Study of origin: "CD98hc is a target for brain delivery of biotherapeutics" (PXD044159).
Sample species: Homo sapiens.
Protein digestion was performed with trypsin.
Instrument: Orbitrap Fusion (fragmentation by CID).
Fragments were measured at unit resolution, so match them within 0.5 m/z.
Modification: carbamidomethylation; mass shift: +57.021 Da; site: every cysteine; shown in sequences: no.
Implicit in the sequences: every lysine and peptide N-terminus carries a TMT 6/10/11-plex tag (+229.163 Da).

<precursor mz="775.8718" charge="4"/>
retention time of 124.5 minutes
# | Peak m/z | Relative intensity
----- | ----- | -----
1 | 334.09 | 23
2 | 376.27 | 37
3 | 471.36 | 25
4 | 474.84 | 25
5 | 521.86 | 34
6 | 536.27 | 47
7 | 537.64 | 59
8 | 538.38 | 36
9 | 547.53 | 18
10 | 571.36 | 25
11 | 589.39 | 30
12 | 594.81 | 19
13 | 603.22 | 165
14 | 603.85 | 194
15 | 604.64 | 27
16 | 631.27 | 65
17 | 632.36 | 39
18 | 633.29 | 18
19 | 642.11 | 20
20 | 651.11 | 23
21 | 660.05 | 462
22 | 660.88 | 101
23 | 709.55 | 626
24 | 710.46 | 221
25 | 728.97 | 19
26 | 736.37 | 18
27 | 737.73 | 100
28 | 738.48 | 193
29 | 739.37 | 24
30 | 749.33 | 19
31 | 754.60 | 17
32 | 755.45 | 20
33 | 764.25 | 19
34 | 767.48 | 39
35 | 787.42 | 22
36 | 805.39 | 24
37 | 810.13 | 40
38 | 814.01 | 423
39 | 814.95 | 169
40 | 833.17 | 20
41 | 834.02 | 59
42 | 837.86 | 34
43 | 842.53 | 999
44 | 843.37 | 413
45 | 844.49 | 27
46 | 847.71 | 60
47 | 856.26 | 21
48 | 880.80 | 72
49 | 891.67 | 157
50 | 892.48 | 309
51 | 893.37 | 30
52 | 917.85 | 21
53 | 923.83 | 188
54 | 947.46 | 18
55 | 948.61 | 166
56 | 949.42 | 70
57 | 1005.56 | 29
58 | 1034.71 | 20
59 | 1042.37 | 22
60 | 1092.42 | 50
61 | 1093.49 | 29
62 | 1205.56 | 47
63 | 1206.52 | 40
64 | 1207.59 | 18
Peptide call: QICPYGSGIIVGPDDSAVDM(+15.99)DECK, probability 99%
Molecular formula: C125[13C]8H212N30[15N]2O46S3 | Theoretical neutral mass: 3099.4605 Da | Precursor error: -0.8 ppm | Intensity explained: 55% | Cleavages seen: 11 of 23 | Organism: Homo sapiens | Precursor neutral mass: 3099.458 Da | Stretches of unproven order: Q1-I2, P4-G8, P13-A17, D19-E22
Fragment matches: 376.27 is y1 | 536.27 is y2 | 1042.37 is y6 | 521.86 is y6(2+) | 571.36 is y7(2+) | 814.01 is y12(2+) | 842.53 is y13(2+) | 471.36 is b2 | 631.27 is b3 | 1092.42 is b8 | 1205.56 is b9 | 660.05 is b10(2+) | 709.55 is b11(2+) | 737.73 is b12(2+) | 603.22 is a3 | 891.67 is y14(2+) or b5 | 948.61 is y15(2+) or b6 | 1093.49 is b8 M+1 | 1206.52 is b9 M+1